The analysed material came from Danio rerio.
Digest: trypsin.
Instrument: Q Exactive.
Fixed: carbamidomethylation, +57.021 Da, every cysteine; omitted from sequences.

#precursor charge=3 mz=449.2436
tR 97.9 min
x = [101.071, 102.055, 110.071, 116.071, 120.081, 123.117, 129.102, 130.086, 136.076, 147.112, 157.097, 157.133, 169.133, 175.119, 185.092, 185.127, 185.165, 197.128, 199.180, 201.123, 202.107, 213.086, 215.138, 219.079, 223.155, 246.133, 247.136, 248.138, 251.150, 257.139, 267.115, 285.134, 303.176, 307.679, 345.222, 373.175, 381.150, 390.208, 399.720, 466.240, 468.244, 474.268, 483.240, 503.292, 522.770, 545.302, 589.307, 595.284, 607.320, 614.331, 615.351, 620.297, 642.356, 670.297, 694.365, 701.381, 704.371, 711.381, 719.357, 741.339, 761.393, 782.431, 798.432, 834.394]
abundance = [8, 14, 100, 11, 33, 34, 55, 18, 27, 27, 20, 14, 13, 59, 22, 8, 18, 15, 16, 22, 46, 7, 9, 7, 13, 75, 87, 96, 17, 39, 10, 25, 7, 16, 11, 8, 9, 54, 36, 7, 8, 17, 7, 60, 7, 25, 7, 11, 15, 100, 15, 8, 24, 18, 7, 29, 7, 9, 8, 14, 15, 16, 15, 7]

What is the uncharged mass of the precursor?
Mass (neutral) 1344.709 Da, computed as (m/z − 1.00728) × 3.

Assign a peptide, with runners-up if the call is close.
ILHQDPPAEVAR
Estimated probability: 90%

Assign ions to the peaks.
101.07 immonium Q, 102.06 immonium E, 110.07 immonium H, 175.12 y1, 199.18 a2, 345.22 y3, 474.27 y4, 483.24 y9-NH3 2+, 545.30 y5, 589.31 b5-H2O, 607.32 b5, 642.36 y6, 704.37 b6

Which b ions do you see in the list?
b5 and b6.